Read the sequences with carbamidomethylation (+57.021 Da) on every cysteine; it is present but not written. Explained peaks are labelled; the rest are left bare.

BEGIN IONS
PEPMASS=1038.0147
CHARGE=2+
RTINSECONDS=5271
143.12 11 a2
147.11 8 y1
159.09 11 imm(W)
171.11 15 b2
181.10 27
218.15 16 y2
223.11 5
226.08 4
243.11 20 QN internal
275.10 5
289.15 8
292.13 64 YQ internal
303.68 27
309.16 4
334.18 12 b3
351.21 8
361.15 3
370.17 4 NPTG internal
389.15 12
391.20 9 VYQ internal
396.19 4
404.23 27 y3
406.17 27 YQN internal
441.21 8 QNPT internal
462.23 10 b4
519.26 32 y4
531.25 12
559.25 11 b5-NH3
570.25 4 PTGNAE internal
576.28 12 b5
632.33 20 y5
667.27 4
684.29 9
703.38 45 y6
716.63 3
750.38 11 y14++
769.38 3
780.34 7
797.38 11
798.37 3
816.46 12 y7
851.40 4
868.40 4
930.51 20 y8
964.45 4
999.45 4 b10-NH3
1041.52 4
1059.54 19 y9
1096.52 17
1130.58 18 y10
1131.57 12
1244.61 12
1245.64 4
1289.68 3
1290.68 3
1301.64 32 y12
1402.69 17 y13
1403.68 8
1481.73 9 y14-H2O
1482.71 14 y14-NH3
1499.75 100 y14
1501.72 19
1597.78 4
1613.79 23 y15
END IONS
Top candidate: AVYQNPTGNAENIALDWAK 99%
Molecular formula: C92H139N25O30
Calculated monoisotopic mass: 2074.0120 Da
Cleavages seen: 16 of 18
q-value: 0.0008
Protein: Ketol-acid reductoisomerase (NADP(+)) (ilvC, Q8DW43)

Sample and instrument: The biological source of the sample is Streptococcus mutans serotype C. Recorded for this sample: material: cytoplasmic membrane; medium: Terleckyj defined medium; genotype: wild type. Protease for the digest: trypsin. These spectra were measured on Q Exactive HF.